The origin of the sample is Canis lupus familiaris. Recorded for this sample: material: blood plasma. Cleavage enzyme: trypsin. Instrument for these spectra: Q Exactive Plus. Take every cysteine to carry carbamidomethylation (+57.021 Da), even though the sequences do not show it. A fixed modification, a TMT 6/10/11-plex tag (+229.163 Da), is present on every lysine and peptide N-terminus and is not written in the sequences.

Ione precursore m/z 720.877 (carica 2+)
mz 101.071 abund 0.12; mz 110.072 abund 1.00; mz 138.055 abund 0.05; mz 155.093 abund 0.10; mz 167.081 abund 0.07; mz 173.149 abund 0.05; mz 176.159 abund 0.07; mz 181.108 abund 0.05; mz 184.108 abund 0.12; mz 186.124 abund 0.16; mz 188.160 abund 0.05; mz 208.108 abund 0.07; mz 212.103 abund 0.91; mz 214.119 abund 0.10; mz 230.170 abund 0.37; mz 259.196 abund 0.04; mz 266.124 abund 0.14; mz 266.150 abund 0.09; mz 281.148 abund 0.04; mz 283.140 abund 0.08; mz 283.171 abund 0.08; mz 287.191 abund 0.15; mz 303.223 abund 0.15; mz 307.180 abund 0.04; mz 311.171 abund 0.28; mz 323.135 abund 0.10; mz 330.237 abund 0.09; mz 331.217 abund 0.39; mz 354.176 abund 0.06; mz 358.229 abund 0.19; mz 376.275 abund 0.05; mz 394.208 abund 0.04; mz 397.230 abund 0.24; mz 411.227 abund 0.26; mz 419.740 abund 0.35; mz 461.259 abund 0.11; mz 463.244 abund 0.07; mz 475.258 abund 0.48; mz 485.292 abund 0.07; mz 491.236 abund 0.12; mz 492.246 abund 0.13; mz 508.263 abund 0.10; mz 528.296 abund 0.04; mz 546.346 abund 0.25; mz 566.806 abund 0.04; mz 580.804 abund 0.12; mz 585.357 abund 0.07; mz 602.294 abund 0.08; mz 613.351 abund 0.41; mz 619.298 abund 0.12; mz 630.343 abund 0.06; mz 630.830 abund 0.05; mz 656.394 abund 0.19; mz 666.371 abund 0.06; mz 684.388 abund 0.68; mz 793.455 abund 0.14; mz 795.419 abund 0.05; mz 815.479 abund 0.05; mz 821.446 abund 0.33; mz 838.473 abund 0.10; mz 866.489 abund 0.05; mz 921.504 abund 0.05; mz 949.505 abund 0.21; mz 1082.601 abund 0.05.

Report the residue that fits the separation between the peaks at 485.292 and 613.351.
Delta = 128.059; match: glutamine (Q) (residue mass 128.059).

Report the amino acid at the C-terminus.
Tyrosine (Y)

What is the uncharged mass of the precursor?
Subtract 1.00728 from the m/z and multiply the result by 2: 1439.739 Da.

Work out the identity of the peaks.
281.148	y2 +VY
492.246	y4 +PN
331.217	b1 +T
485.292	b3 +PG
613.351	b4 +Q
684.388	b5 +A
821.446	b6 +H
411.227	b6 2+
949.505	b7 +Q
475.258	b7 2+
580.804	b9 2+ +PN
630.343	b10 2+ +V
666.371	b5-H2O
303.223	a1
585.357	a4
656.394	a5
793.455	a6
184.108	int PN-CO
186.124	int NV-CO
212.103	int PN
214.119	int NV
266.124	int HQ
283.140	int PGQ
311.171	int PNV
354.176	int PGQA
491.236	int PGQAH
619.298	int PGQAHQ
101.071	imm. Q
110.072	imm. H
230.170	intact tag

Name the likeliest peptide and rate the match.
TPGQAHQPNVY (prob. 0.99)

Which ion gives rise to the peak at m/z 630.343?
m/z 630.343 is assigned as b10 2+, that is, the first 10 residues (TPGQAHQPNV), charge 2+.

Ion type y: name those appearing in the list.
y2 and y4.